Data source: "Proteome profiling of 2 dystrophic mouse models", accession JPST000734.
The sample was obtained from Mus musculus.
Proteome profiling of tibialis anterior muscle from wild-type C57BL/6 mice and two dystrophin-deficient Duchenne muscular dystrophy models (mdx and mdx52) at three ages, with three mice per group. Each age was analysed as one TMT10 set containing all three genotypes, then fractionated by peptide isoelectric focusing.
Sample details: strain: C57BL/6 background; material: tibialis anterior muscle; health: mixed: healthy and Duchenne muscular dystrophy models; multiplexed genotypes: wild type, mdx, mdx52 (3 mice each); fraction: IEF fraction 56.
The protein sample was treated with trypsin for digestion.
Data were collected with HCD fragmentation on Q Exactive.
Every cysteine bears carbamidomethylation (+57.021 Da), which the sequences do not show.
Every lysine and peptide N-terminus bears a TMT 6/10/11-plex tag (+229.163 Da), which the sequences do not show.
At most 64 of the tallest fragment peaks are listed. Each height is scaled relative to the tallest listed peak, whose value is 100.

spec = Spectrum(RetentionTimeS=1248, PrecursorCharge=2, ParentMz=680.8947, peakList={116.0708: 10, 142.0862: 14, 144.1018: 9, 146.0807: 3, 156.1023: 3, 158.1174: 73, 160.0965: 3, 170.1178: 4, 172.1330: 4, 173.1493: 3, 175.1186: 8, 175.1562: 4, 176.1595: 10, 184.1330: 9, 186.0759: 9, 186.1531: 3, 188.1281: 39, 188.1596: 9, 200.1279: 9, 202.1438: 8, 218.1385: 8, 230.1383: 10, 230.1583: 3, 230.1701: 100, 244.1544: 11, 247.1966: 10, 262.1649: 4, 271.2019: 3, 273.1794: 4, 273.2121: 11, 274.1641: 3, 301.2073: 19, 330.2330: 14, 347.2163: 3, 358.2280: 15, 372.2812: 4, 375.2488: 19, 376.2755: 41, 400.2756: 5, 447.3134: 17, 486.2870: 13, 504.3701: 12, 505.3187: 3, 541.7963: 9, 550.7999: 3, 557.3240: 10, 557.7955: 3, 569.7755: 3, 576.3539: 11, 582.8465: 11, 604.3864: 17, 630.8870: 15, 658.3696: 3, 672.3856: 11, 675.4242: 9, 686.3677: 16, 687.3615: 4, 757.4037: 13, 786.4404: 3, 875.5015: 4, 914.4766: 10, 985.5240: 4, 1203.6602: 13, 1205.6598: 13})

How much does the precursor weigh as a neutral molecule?
Multiplying (m/z − 1.00728) by 2 gives a neutral mass of 1359.775 Da.

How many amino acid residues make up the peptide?
A total of 8 residues.

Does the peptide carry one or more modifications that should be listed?
No, there is none to report.

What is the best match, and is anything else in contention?
QQAEVEAK
Probability: 99%

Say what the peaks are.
[(230.1701, "whole tag"), (376.2755, "y1"), (447.3134, "y2"), (686.3677, "b4"), (358.2280, "b1"), (330.2330, "a1"), (486.2870, "b2"), (672.3856, "precursor-NH3(2+)"), (576.3539, "y3"), (914.4766, "b6"), (557.3240, "b3"), (675.4242, "y4"), (875.5015, "y6"), (658.3696, "a4")]

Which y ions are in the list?
y1, y2, y3, y4 and y6.

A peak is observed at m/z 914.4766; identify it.
The ion at m/z 914.4766 is b6, corresponding to the first 6 residues (QQAEVE), charge 1+.